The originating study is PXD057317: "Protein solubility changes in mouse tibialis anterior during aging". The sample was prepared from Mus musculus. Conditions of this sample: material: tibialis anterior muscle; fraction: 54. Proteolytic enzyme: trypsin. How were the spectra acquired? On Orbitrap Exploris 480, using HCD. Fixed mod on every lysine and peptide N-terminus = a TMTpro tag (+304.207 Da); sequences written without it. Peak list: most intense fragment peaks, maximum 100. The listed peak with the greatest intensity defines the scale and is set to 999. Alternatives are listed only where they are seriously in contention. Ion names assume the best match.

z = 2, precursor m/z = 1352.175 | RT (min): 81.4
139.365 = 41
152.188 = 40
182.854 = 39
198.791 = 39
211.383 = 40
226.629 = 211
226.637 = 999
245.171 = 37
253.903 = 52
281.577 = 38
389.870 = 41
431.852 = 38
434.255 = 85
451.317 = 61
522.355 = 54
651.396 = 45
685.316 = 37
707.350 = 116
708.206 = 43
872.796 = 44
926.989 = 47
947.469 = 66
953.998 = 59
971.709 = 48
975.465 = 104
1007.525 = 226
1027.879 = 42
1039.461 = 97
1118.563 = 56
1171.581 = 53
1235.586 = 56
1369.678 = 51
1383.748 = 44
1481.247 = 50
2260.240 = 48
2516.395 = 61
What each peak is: 451.317 (y1), 522.355 (y2), 651.396 (y3), 1007.525 (y7), 1369.678 (y10), 434.255 (b1), 707.350 (b4), 1039.461 (b7), 1235.586 (b9), 1118.563 (y8-NH3), 975.465 (b7-CH4SO), 1171.581 (b9-CH4SO)
Peptide call: EASDM[Oxidation]GQPVVFSQPGSDEAK [90%]
Theoretical neutral mass: 2702.3355 Da | Share of listed intensity explained: 31% | Cleavages seen: 9 of 19 | Source protein: Iron-sulfur cluster transfer protein NUBPL (Nubpl, Q9CWD8) | Location: 282-301 | Protein's organism: Mus musculus | Neutral mass: 2702.335 Da | Order taken from the database: A2-D4, M5-Q7, P8-V9, F11-Q13, P14-D17